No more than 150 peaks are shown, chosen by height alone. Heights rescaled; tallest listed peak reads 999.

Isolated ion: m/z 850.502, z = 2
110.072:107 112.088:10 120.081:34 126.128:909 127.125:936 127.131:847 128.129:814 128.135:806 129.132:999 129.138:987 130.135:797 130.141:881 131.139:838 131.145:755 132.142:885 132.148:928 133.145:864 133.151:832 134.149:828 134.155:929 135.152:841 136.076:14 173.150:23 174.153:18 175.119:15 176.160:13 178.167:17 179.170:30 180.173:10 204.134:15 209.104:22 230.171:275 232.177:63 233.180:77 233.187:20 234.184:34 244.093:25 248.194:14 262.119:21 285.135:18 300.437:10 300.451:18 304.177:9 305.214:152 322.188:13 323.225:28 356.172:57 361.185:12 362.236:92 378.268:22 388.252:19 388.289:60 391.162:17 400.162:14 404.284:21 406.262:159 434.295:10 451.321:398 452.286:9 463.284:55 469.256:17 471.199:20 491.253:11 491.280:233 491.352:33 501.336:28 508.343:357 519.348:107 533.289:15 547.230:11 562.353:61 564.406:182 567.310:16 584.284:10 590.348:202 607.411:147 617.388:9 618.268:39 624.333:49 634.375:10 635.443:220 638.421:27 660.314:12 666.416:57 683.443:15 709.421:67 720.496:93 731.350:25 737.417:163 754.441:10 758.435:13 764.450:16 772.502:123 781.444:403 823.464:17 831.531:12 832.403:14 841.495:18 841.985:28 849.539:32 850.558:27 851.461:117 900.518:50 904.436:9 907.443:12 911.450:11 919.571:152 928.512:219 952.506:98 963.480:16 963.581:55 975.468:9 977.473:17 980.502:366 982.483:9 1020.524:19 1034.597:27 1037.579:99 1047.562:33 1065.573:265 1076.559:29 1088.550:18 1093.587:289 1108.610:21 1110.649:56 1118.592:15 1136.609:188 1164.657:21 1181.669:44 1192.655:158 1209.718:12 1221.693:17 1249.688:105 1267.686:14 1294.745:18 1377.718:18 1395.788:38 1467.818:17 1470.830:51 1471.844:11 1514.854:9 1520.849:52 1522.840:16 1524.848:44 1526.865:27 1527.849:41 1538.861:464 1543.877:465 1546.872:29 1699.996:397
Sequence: (tmtpro)-TIFDFHAIK(tmtpro) (secure)
Mods: a TMTpro tag on the N-terminus and a TMTpro tag on K9
Elemental formula: C69[13C]14H128N14[15N]4O19
Calculated monoisotopic mass: 1698.9954 Da
Matched intensity: 78%
Cleavages seen: 8 of 8
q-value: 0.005
Species: Homo sapiens
Observed mass: 1698.989 Da
Identified fragments:
Imm-H	110.072
Imm-F	120.081
tag reporter	126.128
tag reporter	127.125
tag reporter	127.131
tag reporter	128.129
tag reporter	128.135
tag reporter	129.132
tag reporter	129.138
tag reporter	130.135
tag reporter	130.141
tag reporter	131.139
tag reporter	131.145
tag reporter	132.142
tag reporter	132.148
tag reporter	133.145
tag reporter	133.151
tag reporter	134.149
tag reporter	134.155
tag reporter	135.152
tag ion	305.214
int HAI	322.188
int FHA	356.172
a1	378.268
int DFH	400.162
b1	406.262
y1-17	434.295
y1	451.321
int FHAI	469.256
int DFHA	471.199
a2	491.352
b2-18	501.336
b2	519.348
b6^2	533.289
int FDFH	547.230
y2	564.406
y3	635.443
a3	638.421
b3	666.416
y4	772.502
b4	781.444
precursor-18^2	841.495
a5	900.518
y5	919.571
b5	928.512
y6	1034.597
a6	1037.579
b6-18	1047.562
b6	1065.573
a7	1108.610
b7-18	1118.592
b7	1136.609
y7	1181.669
a8	1221.693
b8	1249.688
y8	1294.745
precursor	1699.996

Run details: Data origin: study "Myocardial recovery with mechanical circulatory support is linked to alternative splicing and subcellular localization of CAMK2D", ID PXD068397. Species of origin: Homo sapiens. Digestion was done with trypsin. Instrument = Q Exactive HF-X. The software merged each recognised isotope cluster into one peak at charge 1.